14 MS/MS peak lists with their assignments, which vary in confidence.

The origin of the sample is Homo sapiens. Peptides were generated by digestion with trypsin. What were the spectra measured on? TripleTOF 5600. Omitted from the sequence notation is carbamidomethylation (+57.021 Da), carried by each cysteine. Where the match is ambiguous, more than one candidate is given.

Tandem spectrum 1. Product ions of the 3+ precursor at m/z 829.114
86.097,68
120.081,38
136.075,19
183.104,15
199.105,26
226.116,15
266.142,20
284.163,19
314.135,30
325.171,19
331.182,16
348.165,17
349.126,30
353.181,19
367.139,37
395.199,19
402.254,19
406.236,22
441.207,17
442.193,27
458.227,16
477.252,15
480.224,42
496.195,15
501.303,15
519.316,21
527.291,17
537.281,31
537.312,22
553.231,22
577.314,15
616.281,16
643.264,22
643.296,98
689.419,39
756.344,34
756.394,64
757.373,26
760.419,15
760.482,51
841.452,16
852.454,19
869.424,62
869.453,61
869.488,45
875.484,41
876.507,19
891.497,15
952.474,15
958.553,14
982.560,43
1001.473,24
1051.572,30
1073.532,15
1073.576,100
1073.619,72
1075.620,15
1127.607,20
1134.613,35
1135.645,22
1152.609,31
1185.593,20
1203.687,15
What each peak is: 406.236: y4 | 519.316: y5 +L | 689.419: y7 +GI | 875.484: y9 +DA | 1073.576: y11 +PT | 367.139: b3 +NDH | 480.224: b4 +L | 869.453: b7 +YIL | 501.303: y5-H2O | 1185.593: y12-NH3 | 349.126: b3-H2O | 1051.572: b9-H2O | 1152.609: b10-H2O | 314.135: int. PTD | 442.193: int. PTDAG | 86.097: imm L/I | 136.075: imm Y
Best hit: NDHLYILLSTLEPTDAGILGTTK, 90%
Share of listed intensity explained: 35%
Cleavages seen: 8 of 22
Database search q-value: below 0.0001
Precursor neutral mass: 2484.320 Da
Order taken from the database: N1-H3, Y5-L7, L8-E12, P13-T14, D15-A16, G17-I18, G20-K23

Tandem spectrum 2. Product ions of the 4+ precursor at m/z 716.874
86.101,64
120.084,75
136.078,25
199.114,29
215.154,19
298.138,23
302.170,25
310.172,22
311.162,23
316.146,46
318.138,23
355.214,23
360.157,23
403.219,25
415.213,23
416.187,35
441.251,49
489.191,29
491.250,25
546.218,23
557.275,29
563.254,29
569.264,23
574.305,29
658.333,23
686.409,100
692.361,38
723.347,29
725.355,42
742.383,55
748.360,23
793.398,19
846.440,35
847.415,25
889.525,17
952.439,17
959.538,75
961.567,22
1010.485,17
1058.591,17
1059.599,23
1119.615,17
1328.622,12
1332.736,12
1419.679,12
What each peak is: 686.409: y6 | 846.440: y7 +C | 959.538: y8 +L | 1058.591: y9 +V | 316.146: b3 +LSD | 742.383: b7 | 415.213: y7-NH3++ | 298.138: b3-H2O | 725.355: b7-NH3 | 1010.485: b11-H2O
Best hit: LSDLQNAAAGSFASAFAALVLCPTELVK, 60%
Precursor neutral mass: 2863.467 Da

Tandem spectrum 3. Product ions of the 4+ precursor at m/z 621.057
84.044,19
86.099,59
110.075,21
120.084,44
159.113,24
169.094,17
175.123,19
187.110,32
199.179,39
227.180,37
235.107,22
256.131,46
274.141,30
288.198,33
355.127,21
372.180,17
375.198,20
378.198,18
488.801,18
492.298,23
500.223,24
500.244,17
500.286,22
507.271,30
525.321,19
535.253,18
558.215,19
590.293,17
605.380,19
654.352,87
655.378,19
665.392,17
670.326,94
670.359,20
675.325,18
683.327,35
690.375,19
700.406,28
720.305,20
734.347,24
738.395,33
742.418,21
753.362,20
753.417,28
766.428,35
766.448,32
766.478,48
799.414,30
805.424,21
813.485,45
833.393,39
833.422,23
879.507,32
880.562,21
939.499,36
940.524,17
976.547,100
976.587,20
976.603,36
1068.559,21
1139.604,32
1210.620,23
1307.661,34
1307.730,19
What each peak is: 525.321: y4 | 654.352: y5 +E | 753.417: y6 +V | 939.499: y7 +W | 1068.559: y8 +E | 227.180: b2 +IL | 590.293: y9-NH3++ | 670.326: b6-NH3 | 199.179: a2 | 84.044: imm E-H2O
Best hit: ILVSCNNQQDLQEWVEHLQK, 90%
Share of listed intensity explained: 21%
Cleavages seen: 6 of 19
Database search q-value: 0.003
Precursor neutral mass: 2480.199 Da
Order taken from the database: V3-Q12, H17-K20

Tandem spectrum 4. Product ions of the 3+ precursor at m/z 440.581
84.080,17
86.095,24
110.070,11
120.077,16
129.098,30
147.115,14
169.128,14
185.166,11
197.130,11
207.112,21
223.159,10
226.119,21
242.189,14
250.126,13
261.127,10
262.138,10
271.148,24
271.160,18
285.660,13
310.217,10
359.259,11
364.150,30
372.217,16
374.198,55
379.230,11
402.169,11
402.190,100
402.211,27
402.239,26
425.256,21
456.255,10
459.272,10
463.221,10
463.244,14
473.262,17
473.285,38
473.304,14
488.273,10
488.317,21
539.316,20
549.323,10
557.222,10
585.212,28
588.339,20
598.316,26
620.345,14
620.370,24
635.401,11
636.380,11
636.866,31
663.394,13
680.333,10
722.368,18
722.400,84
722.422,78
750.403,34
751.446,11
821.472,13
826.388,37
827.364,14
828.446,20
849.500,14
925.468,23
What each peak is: 147.115: y1 +K | 359.259: y3 +VI | 488.317: y4 +E | 722.400: y6 +SF | 821.472: y7 +V | 271.148: b2 +RN | 402.190: b3 +M | 250.126: b4++ +P | 598.316: b5 +V | 402.239: y7-H2O++ | 374.198: a3 | 364.150: int. SFE | 84.080: imm K-NH3 | 86.095: imm L/I | 120.077: imm F
Best hit: RNMPVSFEVIK, 90%
Share of listed intensity explained: 35%
Cleavages seen: 7 of 10
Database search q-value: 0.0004
Precursor neutral mass: 1318.721 Da
Order taken from the database: R1-N2, S6-F7, V9-I10

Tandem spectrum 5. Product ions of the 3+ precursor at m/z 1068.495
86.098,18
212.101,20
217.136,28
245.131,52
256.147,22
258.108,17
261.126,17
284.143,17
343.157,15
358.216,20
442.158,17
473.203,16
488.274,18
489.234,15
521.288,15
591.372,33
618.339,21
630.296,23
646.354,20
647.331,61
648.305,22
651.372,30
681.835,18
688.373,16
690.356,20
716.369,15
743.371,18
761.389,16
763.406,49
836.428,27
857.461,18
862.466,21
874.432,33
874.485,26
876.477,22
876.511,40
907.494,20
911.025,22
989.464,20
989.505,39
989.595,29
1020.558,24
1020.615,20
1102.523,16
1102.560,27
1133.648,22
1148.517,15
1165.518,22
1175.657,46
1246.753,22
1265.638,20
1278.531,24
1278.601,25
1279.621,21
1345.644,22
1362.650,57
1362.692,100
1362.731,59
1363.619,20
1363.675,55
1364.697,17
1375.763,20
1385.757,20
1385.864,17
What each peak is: 647.331: y5 | 989.464: y8 +DNL | 1102.560: y9 +L | 1265.638: y10 +Y | 1362.692: y11 +P | 681.835: y11++ | 258.108: b2 +EQ | 630.296: y5-NH3 | 743.371: y6-NH3 | 1345.644: y11-NH3 | 1363.675: y22-H2O++ | 442.158: b4-H2O | 489.234: int. PYLD | 86.098: imm L/I
Best hit: EQSDFCPWYTGLPFIPYLDNLPNFNR, 60%
Precursor neutral mass: 3202.463 Da

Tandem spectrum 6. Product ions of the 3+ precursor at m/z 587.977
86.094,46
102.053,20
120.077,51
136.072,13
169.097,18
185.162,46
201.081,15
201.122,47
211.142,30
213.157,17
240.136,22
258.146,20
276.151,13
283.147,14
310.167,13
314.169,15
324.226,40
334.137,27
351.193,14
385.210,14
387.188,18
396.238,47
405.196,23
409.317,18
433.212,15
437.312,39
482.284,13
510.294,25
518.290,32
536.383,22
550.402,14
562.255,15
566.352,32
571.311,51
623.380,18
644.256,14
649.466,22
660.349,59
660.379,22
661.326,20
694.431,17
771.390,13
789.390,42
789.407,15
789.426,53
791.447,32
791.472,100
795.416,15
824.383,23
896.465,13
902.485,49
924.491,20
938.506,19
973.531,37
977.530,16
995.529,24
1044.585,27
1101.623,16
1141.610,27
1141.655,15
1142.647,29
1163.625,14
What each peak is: 510.294: y4 | 623.380: y5 +I | 791.472: y7 +PA | 396.238: y7++ | 562.255: b5 | 661.326: b6 +V | 824.383: b7 +Y | 201.122: a2 | 433.212: int. FEGV
Best hit: DIFEGVYFPAISLYK, 90%
Share of listed intensity explained: 19%
Cleavages seen: 6 of 14
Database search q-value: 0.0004
Precursor neutral mass: 1760.909 Da
Order taken from the database: D1-G5, P9-A10, S12-K15

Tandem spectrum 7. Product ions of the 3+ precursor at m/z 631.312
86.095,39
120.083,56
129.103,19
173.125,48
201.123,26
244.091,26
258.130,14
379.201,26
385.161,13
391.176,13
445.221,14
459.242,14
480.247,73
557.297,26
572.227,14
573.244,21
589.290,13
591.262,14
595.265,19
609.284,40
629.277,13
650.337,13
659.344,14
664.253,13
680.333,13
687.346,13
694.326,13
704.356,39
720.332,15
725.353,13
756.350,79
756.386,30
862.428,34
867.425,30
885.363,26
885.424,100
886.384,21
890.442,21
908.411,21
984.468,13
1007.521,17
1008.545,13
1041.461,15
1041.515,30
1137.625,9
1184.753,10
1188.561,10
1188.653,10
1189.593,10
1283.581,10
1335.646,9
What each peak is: 379.201: y3 +TMK | 480.247: y4 +T | 609.284: y5 +E | 756.350: y6 +F | 984.468: y8 +VE | 1188.561: y10 +FG | 1335.646: y11 +F | 201.123: b2 +SL | 557.297: b5 +IDQ | 704.356: b6 +F | 1007.521: b9 +FGV | 129.103: y1-H2O | 687.346: b6-NH3 | 890.442: b8-H2O | 244.091: int. DQ | 86.095: imm L/I | 120.083: imm F
Best hit: SLIDQFFGVEFETTMK, 99%
Share of listed intensity explained: 44%
Cleavages seen: 9 of 15
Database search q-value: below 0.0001
Precursor neutral mass: 1890.914 Da
Order taken from the database: S1-L2, I3-Q5, F7-G8, T14-K16

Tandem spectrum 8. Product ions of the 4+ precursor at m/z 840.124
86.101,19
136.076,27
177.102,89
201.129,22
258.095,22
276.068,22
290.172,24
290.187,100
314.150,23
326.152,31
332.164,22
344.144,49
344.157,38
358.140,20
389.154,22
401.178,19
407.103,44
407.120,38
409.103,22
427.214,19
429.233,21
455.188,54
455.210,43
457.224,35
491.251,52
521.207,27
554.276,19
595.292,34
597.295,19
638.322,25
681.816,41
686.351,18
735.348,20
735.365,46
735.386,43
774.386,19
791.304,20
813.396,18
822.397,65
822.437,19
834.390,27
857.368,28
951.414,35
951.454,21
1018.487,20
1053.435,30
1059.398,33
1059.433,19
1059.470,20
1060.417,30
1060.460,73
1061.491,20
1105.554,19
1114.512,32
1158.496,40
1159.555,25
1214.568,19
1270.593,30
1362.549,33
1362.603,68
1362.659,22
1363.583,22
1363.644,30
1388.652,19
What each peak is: 491.251: y4 | 638.322: y5 +F | 735.365: y6 +P | 822.397: y7 +S | 951.454: y8 +E | 1114.512: y9 +Y | 834.390: y14++ | 344.144: b3 +IDD | 457.224: b4 +I | 136.076: imm Y
Best hit: IDDIYGDQHLVCTCPPMEVYESPFSEQK, 90%
Share of listed intensity explained: 19%
Cleavages seen: 9 of 27
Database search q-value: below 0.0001
Precursor neutral mass: 3356.467 Da
Order taken from the database: I1-D3, Y5-C14, P15-V19, S25-K28

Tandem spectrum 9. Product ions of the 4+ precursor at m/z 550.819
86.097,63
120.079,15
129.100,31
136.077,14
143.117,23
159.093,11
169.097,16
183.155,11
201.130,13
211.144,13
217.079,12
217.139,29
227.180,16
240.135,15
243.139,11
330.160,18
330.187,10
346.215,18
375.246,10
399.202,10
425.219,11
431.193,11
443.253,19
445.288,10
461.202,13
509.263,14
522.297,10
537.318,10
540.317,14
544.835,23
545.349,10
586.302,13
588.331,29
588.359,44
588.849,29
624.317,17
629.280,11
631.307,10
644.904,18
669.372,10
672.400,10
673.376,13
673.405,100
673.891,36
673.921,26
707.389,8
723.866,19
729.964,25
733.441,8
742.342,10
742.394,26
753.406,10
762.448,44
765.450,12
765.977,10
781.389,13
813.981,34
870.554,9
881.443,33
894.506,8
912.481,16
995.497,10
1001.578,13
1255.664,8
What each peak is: 762.448: y6 | 544.835: y9++ +GIR | 588.359: y10++ +S | 673.405: y12++ +GI | 765.450: y14++ +AL | 813.981: y15++ +P | 461.202: b4 | 742.394: b7 +LPA | 912.481: b9 +LG | 217.139: a2 | 86.097: imm L/I | 136.077: imm Y
Best hit: MLSELPALGISGIRPTYILR, 90%
Share of listed intensity explained: 35%
Cleavages seen: 9 of 19
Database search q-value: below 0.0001
Precursor neutral mass: 2199.247 Da
Order taken from the database: M1-E4, G12-R14, P15-R20

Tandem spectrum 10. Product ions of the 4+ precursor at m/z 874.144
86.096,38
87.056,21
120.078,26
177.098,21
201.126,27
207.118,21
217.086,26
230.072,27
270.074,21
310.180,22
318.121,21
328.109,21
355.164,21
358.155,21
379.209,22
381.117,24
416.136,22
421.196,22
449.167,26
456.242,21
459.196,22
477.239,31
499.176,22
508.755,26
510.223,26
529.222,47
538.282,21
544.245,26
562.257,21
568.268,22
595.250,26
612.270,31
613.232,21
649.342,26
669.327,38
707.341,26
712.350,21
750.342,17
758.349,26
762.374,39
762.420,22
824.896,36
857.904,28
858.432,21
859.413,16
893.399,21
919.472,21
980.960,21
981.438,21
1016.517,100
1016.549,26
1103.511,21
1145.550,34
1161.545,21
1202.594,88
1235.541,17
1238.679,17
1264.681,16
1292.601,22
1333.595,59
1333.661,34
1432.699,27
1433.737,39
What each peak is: 310.180: y2 +YK | 538.282: y4 +VE | 669.327: y5 +M | 919.472: y7 +HL | 1016.517: y8 +P | 508.755: y8++ | 1145.550: y9 +E | 1202.594: y10 +G | 1432.699: y12 +VM | 824.896: y14++ +SE | 980.960: y17++ +PSQ | 416.136: b4 | 270.074: b3-NH3 | 499.176: b5-H2O | 612.270: b6-H2O | 449.167: int. GFED | 456.242: int. DILN | 529.222: int. PSQSE | 86.096: imm L/I | 87.056: imm N | 120.078: imm F
Best hit: GNDETIGFEDILNDPSQSEVMGEPHLMVEYK, 90%
Share of listed intensity explained: 41%
Cleavages seen: 11 of 30
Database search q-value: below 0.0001
Precursor neutral mass: 3492.547 Da
Order taken from the database: G1-E4, T5-D14, P15-Q17, S18-E19, V20-M21, H25-L26, V28-E29, Y30-K31

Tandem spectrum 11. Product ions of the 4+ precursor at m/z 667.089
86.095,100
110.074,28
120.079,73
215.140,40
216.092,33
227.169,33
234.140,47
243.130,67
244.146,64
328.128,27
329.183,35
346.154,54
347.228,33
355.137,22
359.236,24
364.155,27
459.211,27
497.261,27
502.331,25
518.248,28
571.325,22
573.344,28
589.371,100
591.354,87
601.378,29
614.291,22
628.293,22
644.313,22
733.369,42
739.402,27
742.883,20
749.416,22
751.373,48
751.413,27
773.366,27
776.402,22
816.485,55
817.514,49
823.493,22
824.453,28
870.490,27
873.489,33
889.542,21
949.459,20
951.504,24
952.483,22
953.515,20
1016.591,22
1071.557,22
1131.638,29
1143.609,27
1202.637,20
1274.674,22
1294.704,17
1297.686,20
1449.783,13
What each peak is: 347.228: y3 +LSK | 591.354: y5 +PF | 751.373: y6 +C | 951.504: y8 +SL | 364.155: b3 +ESF | 573.344: y5-H2O | 733.369: y6-H2O | 949.459: b17-NH3++ | 329.183: int. IQS | 518.248: int. LCPF | 86.095: imm L/I | 110.074: imm H | 120.079: imm F
Best hit: ESFFPLTEGNLHTIQSLCPFLSK, 60%
Precursor neutral mass: 2664.327 Da

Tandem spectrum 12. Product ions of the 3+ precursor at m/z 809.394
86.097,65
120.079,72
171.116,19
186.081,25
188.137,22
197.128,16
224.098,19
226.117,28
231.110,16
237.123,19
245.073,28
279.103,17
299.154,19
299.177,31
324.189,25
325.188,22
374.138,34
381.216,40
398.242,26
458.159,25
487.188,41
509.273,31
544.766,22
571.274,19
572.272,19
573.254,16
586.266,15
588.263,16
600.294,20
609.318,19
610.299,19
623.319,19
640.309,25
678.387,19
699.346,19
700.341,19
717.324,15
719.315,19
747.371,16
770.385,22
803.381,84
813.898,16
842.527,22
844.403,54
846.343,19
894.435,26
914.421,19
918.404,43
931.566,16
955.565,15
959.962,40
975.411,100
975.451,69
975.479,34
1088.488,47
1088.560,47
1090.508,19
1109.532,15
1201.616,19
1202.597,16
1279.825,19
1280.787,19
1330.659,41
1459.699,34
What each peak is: 803.381: y7 | 918.404: y8 +D | 975.411: y9 +G | 544.766: y10++ +L | 1201.616: y11 +L | 1330.659: y12 +E | 1459.699: y13 +E | 844.403: y15++ +ID | 324.189: b3 +(pyro)-QVL | 381.216: b4 +G | 509.273: b5 +Q | 640.309: b6 +M | 398.242: int. VLGQ | 86.097: imm L/I
Best hit: (pyro)-QVLGQMVIDEELLGDGHSYSPR, 99%
Share of listed intensity explained: 34%
Cleavages seen: 12 of 21
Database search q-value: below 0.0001
Precursor neutral mass: 2425.160 Da
Order taken from the database: Q1-L3, I8-D9, G16-R22

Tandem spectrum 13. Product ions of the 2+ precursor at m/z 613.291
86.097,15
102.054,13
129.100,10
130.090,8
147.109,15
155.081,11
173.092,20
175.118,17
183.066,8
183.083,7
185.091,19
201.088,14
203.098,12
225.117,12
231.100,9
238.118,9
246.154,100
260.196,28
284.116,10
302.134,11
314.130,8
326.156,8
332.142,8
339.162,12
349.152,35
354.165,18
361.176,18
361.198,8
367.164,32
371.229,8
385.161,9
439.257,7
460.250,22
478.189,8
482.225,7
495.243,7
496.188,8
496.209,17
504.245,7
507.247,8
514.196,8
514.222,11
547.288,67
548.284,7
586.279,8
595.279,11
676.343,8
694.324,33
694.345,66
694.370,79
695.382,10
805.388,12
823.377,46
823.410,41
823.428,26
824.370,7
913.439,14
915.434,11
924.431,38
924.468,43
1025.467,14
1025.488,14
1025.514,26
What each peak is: 175.118: y1 +R | 246.154: y2 +A | 361.176: y3 +D | 460.250: y4 +V | 547.288: y5 +S | 694.345: y6 +F | 823.410: y7 +E | 924.431: y8 +T | 1025.488: y9 +T | 201.088: b2 +EA | 302.134: b3 +T | 676.343: y6-H2O | 339.162: y6-NH3++ | 805.388: y7-H2O | 504.245: y9-H2O++ | 514.222: b5-H2O | 102.054: a1 | 173.092: a2 | 332.142: int. TTE
Best hit: EATTEFSVDAR, 99%
Share of listed intensity explained: 41%
Cleavages seen: 9 of 10
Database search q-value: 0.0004
Precursor neutral mass: 1224.567 Da
Order taken from the database: E1-A2

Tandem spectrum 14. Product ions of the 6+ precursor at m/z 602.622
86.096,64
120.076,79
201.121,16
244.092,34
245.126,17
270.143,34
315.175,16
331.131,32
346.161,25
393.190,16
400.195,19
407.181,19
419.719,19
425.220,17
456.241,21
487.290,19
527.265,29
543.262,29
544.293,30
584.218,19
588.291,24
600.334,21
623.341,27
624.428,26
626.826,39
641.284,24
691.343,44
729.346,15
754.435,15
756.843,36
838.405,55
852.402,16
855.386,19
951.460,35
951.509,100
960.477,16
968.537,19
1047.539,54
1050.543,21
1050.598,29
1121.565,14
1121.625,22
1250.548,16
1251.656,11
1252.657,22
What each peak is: 691.343: y5 | 838.405: y6 +F | 1050.543: y8 +VL | 1252.657: y10 +MA | 626.826: y10++ | 201.121: b2 +IS | 600.334: b6 | 270.143: b3-H2O | 855.386: b18-H2O++ | 393.190: int. GHPT | 86.096: imm L/I
Best hit: ISSIQATTAAGSGHPTSCCSAAEIMAVLFFHTMR, 60%
Precursor neutral mass: 3609.688 Da